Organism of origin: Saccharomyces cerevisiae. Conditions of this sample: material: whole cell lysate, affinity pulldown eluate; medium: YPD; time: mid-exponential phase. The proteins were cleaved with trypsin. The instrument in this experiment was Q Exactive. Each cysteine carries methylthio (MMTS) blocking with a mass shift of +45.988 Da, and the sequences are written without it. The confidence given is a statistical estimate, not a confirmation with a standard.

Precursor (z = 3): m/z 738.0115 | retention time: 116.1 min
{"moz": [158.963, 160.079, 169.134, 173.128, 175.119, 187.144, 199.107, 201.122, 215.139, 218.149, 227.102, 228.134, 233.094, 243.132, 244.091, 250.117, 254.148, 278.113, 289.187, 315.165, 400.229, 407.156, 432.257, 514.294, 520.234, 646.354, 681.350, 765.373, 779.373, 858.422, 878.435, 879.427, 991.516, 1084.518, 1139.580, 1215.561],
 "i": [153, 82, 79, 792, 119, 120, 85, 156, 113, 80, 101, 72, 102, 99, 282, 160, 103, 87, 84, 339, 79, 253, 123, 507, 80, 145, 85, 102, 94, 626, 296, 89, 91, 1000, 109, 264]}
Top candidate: SLNYINEYMPEPDVDKER (strong)
Monoisotopic mass: 2211.0154 Da | Mass error: -1.2 ppm | Share of listed intensity explained: 66% | Bond coverage: 8 of 17 | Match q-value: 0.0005 | Protein match: Peptidyl-prolyl cis-trans isomerase CYP7 (CPR7, P47103) | Organism: Saccharomyces cerevisiae | Measured neutral mass: 2211.013 Da
Peak labels:
  1084.518 y9
  173.128 a2
  858.422 y7
  315.165 b3
  244.091 internal-NE
  1215.561 y10
  407.156 internal-NEY
  250.117 internal-NY-CO
  201.122 b2
  646.354 y5
  432.257 y3
  175.119 y1
  227.102 internal-PE
  278.113 internal-NY
  199.107 internal-PE-CO
  520.234 internal-YINE
  228.134 internal-LN